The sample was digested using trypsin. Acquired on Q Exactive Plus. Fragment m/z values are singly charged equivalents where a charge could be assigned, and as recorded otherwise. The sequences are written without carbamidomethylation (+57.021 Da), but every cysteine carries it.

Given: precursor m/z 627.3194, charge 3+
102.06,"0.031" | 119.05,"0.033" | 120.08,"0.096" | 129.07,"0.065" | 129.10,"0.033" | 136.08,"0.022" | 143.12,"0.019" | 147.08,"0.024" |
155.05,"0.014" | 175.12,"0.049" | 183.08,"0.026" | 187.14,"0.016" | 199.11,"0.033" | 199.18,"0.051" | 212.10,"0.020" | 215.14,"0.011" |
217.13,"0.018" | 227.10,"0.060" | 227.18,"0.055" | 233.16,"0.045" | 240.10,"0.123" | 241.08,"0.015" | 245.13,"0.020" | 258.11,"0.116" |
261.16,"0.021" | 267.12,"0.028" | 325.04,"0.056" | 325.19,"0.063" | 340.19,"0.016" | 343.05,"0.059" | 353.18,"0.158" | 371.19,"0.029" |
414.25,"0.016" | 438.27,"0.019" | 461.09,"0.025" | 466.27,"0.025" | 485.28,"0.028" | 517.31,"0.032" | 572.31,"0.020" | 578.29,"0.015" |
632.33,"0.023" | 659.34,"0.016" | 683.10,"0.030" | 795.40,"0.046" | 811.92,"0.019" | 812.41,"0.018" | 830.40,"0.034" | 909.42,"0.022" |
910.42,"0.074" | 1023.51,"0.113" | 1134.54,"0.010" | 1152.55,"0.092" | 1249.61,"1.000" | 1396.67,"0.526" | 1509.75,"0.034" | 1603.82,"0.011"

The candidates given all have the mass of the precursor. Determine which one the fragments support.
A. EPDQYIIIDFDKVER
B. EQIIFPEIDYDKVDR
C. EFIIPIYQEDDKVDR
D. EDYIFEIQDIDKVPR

B, that is, EQIIFPEIDYDKVDR. Matched fragment ions of the b and y series: 2 for A, 13 for B, 4 for C and 2 for D.

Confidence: 99%
Assigned peaks: 175.12 -> y1, 517.31 -> y4, 632.33 -> y5, 795.40 -> y6, 910.42 -> y7, 1023.51 -> y8, 1152.55 -> y9, 1249.61 -> y10, 1396.67 -> y11, 1509.75 -> y12, 811.92 -> y13^2, 258.11 -> b2, 371.19 -> b3, 1134.54 -> y9-H2O, 240.10 -> b2-H2O, 241.08 -> b2-NH3, 353.18 -> b3-H2O, 466.27 -> b4-H2O, 102.06 -> a1, 199.11 -> PE-CO internal, 199.18 -> II-CO internal, 217.13 -> FP-CO internal, 227.10 -> PE internal, 227.18 -> II internal, 233.16 -> IF-CO internal, 245.13 -> FP internal, 261.16 -> IF internal, 340.19 -> PEI internal, 120.08 -> immonium F, 136.08 -> immonium Y